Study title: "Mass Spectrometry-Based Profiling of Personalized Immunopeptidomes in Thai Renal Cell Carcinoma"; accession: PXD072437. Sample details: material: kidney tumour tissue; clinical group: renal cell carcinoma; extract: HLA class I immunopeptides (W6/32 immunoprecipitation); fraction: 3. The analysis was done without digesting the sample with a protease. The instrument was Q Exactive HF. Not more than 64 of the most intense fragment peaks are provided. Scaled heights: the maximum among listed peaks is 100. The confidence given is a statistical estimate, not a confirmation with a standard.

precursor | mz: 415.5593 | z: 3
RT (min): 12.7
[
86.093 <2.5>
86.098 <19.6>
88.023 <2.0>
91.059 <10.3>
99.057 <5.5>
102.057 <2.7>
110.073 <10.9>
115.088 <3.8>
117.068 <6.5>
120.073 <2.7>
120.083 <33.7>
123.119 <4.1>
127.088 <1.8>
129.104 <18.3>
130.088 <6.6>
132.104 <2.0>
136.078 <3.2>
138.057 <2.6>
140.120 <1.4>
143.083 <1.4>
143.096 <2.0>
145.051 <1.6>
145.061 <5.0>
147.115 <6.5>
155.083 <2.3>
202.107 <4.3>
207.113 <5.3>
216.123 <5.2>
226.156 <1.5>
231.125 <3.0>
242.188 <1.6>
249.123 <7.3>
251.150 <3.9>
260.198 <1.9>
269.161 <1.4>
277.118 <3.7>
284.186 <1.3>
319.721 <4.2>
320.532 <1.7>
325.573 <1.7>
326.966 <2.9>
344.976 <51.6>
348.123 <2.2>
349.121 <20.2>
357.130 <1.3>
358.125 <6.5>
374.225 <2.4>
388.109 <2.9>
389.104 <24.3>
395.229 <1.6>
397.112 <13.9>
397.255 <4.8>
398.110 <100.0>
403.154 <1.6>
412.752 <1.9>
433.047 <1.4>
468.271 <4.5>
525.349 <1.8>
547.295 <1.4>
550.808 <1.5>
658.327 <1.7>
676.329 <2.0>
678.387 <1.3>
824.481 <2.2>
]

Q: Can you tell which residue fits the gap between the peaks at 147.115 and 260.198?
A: Gap: 113.083 | Match: leucine or isoleucine (L/I) | Residue mass: 113.084

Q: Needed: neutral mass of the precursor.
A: The calculation (m/z − 1.00728) × 3 returns 1243.656 Da.

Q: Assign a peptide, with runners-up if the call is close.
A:
- GSFEADLKHLK [0.99]

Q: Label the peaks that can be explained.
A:
immonium L/I 86.10
immonium H 110.07
a2 117.07
immonium F 120.08
y1-NH3 130.09
b2 145.06
y1 147.12
y2-H2O 242.19
y2 260.20
y5++ 319.72
y3 397.26
y7++ 412.75
y8-H2O++ 468.27
y4 525.35
y9++ 550.81